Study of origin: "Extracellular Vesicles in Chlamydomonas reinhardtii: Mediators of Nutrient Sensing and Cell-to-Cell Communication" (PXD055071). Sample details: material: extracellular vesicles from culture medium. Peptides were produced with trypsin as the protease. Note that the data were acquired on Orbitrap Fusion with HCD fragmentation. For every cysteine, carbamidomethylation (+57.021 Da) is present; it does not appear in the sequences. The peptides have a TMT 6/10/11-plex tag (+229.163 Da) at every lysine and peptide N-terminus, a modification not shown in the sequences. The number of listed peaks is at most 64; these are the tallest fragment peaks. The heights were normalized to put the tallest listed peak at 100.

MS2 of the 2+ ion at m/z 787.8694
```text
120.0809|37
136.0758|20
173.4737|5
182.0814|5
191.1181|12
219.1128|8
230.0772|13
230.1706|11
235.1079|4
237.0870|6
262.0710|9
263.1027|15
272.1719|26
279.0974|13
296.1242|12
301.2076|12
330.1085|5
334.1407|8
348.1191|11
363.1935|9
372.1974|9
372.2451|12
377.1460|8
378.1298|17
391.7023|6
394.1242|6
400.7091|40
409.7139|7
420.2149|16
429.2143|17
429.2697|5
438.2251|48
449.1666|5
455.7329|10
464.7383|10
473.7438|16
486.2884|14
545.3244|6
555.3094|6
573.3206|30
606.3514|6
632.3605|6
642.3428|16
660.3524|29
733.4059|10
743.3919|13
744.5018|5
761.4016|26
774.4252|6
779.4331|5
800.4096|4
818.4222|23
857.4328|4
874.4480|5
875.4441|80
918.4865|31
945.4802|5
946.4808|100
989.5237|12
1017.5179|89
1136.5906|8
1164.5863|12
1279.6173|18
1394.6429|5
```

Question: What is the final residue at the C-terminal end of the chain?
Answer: Tyrosine (Y)

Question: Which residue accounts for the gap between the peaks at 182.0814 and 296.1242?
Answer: The residue mass of asparagine (N) is 114.0429, which matches the gap of 114.0428.

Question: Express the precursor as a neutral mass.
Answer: 1573.724 Da; that is (m/z − 1.00728) times 2.

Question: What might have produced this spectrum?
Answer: AAGGSSTGGAAFDNY [99%]

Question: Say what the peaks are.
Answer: Imm-F = 120.0809, Imm-Y = 136.0758, y1 = 182.0814, int(AF-CO) = 191.1181, int(AF) = 219.1128, int(DN) = 230.0772, tag ion = 230.1706, int(FD-CO) = 235.1079, int(FD) = 263.1027, y2-NH3 = 279.0974, y2 = 296.1242, b1 = 301.2076, int(AFD) = 334.1407, b2 = 372.2451, int(FDN) = 377.1460, y3-NH3 = 394.1242, b3 = 429.2697, b4 = 486.2884, a5 = 545.3244, b5-H2O = 555.3094, b5 = 573.3206, a6 = 632.3605, b6-H2O = 642.3428, b6 = 660.3524, a7 = 733.4059, b7-H2O = 743.3919, b7 = 761.4016, b8-H2O = 800.4096, b8 = 818.4222, b9-H2O = 857.4328, b9 = 875.4441, a10 = 918.4865, b10 = 946.4808, a11 = 989.5237, b11 = 1017.5179, a12 = 1136.5906, b12 = 1164.5863, b13 = 1279.6173

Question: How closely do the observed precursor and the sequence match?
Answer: m/z (calc) = 787.8679; error = +2.0 ppm.

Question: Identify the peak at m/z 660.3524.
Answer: It is b6 at m/z 660.3524: the first 6 residues (AAGGSS), charge 1+.